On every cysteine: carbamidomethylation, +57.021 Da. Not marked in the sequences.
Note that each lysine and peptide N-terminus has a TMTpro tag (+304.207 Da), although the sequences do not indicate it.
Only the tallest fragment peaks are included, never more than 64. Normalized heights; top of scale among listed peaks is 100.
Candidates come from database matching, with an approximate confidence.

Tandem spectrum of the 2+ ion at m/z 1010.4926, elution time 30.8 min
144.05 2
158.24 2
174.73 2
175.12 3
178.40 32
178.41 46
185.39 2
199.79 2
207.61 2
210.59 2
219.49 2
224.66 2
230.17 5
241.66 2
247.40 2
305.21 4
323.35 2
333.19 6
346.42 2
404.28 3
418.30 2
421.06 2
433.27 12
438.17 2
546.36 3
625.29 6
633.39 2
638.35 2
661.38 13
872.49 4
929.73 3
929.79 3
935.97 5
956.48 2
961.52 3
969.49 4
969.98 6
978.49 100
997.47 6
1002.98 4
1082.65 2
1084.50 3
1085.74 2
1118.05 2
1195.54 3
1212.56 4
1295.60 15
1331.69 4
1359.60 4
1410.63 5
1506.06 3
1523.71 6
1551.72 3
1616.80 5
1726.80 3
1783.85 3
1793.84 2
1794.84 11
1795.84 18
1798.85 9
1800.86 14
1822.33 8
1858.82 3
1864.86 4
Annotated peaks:
175.12,y(1)
305.21,whole tag
333.19,y(3)
433.27,b(1)
546.36,b(2)
625.29,y(5)
633.39,a(3)
661.38,b(3)
978.49,prec-CH4SO 2+
997.47,y(8)
1084.50,y(9)
1195.54,y(10)-NH3
1212.56,y(10)
1295.60,y(11)-CH4SO
1331.69,b(9)-CH4SO
1359.60,y(11)
1410.63,y(12)-CH4SO
1523.71,y(13)-CH4SO
Rank 1: QLDM[Oxidation]QSSWVYETGR (strong)
Cleavages seen: 9 of 13
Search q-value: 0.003
Precursor neutral mass: 2018.971 Da

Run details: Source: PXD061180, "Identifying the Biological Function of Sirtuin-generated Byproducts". Derived from Homo sapiens. The sample: strain: HCT116; material: cell lysate; extract: soluble fraction after 48-58 °C heat gradient; multiplexed treatments: water control, O-acetyl-ADP-ribose, ADP-ribose, nicotinamide, NAD, AMP (1 mM each). Protease used: trypsin. Instrument and fragmentation method: Orbitrap Fusion Lumos, HCD.